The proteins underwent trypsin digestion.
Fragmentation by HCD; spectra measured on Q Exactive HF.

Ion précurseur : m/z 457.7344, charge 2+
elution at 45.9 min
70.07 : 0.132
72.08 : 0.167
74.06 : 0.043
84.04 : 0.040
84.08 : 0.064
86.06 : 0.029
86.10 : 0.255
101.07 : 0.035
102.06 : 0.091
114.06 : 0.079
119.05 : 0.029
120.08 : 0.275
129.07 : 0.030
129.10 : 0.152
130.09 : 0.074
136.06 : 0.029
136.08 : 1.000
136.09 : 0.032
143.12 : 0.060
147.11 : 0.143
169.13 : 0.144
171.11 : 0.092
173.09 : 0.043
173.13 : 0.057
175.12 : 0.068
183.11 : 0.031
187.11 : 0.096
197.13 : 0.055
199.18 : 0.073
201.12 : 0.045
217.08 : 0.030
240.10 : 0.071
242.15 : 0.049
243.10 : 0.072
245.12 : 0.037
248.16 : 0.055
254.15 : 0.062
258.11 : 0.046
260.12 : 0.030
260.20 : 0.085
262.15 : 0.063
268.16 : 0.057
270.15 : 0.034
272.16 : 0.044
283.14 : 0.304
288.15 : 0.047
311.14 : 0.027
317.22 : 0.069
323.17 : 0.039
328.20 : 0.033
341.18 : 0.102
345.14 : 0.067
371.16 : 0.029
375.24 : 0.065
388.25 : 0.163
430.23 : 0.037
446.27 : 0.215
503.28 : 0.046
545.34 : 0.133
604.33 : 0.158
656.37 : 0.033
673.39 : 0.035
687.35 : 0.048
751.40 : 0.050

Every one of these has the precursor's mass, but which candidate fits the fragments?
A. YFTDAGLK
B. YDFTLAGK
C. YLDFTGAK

A = YFTDAGLK.

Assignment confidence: firm
Assignments:
m/z 147.11: y1 +K
m/z 260.20: y2 +L
m/z 317.22: y3 +G
m/z 388.25: y4 +A
m/z 503.28: y5 +D
m/z 604.33: y6 +T
m/z 751.40: y7 +F
m/z 311.14: b2 +YF
m/z 129.10: y1-H2O
m/z 130.09: y1-NH3
m/z 283.14: a2
m/z 101.07: internal AG-CO
m/z 129.07: internal AG
m/z 143.12: internal GL-CO
m/z 171.11: internal GL
m/z 217.08: internal TD
m/z 242.15: internal AGL
m/z 345.14: internal TDAG
m/z 74.06: immonium T
m/z 84.08: immonium K-NH3
m/z 86.10: immonium L/I
m/z 120.08: immonium F
m/z 136.08: immonium Y